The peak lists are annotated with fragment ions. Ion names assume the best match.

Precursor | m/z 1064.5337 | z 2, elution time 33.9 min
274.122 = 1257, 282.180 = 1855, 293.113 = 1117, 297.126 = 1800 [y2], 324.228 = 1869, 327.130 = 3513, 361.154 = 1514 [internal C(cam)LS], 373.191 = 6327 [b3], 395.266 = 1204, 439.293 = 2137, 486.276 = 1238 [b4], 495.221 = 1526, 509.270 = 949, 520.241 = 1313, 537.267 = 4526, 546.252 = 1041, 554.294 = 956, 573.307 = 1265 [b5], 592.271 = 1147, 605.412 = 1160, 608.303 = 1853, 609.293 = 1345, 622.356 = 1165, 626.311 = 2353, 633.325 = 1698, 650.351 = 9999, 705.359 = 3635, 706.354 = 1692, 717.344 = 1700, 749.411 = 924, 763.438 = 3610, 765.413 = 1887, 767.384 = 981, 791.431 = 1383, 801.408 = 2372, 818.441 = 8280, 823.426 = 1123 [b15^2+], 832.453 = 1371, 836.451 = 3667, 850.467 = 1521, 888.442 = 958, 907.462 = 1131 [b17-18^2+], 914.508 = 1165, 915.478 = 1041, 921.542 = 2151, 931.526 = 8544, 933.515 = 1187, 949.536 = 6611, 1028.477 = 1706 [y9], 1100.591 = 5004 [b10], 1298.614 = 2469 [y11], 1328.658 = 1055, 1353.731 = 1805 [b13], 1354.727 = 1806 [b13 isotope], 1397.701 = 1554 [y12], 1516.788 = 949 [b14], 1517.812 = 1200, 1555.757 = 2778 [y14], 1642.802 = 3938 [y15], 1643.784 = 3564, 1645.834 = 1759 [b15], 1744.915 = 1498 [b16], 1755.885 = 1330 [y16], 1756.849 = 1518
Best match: LVC(cam)LSGTVNRPGVYEVSMF (0.98)
Modifications: carbamidomethylation on C3; Elemental formula: C94H150N24O28S2; Explained intensity: 28%; Species: Myxococcus xanthus; Measured neutral mass: 2127.053 Da

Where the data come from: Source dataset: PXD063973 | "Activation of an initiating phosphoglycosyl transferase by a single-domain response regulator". Source species: Myxococcus xanthus DK 1622. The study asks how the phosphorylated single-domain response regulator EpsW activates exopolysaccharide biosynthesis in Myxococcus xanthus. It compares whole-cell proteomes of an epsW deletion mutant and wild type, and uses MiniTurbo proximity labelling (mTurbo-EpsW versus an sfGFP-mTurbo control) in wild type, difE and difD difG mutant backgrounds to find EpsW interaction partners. Sample conditions: strain: DK1622 background; material: cells. The digestion used trypsin. Setup: Orbitrap Exploris 480, HCD.